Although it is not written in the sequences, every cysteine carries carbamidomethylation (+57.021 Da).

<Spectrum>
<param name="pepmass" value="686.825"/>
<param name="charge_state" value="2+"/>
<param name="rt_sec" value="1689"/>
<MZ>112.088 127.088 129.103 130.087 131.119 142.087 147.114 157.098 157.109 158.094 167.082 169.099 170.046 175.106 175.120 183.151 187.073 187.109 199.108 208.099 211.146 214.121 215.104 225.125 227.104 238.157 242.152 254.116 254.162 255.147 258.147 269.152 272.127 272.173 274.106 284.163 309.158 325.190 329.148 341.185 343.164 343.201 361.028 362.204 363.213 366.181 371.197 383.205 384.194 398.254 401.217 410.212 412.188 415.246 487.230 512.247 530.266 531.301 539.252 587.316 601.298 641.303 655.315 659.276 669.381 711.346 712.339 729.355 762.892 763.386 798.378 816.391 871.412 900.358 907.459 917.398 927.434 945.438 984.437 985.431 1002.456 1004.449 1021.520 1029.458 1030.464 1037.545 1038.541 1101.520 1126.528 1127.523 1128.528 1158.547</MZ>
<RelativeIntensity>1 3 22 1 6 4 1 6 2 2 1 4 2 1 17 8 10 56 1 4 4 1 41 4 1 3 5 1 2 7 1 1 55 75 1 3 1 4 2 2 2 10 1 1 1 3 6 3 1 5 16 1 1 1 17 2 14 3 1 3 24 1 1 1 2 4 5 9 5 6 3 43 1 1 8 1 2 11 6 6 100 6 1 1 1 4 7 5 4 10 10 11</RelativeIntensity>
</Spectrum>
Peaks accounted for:
| m/z | ion |
|---|---|
| 175.120 | y(1) |
| 272.173 | y(2) |
| 401.217 | y(3) |
| 530.266 | y(4) |
| 601.298 | y(5) |
| 729.355 | y(6) |
| 816.391 | y(7) |
| 945.438 | y(8) |
| 1002.456 | y(9) |
| 1101.520 | y(10) |
| 1158.547 | y(11) |
| 215.104 | b(2) |
| 272.127 | b(3) |
| 371.197 | b(4) |
| 157.109 | y(1)-H2O |
| 158.094 | y(1)-NH3 |
| 254.162 | y(2)-H2O |
| 255.147 | y(2)-NH3 |
| 383.205 | y(3)-H2O |
| 384.194 | y(3)-NH3 |
| 512.247 | y(4)-H2O |
| 711.346 | y(6)-H2O |
| 798.378 | y(7)-H2O |
| 984.437 | y(9)-H2O |
| 985.431 | y(9)-NH3 |
| 254.116 | b(3)-H2O |
| 539.252 | b(6)-H2O |
| 187.109 | a(2) |
| 343.201 | a(4) |
| 129.103 | int VG-CO |
| 157.098 | int VG |
| 187.073 | int GE |
| 199.108 | int EP-CO |
| 214.121 | int GVG |
| 227.104 | int EP |
| 274.106 | int GES |
| 329.148 | int QAE |
| 343.164 | int GVGE |
| 112.088 | imm(R-NH3) |
Leading candidate: DVGVGESQAEEPR (0.99)
Elemental formula: C55H89N17O24; Theoretical neutral mass: 1371.6266 Da; Matched intensity: 76%; Protein match: Follistatin-related protein 4 (FSTL4, Q6MZW2); Taxon: Homo sapiens; Stretches of unproven order: D1-V2

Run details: organism=Homo sapiens. Fragmentation | HCD.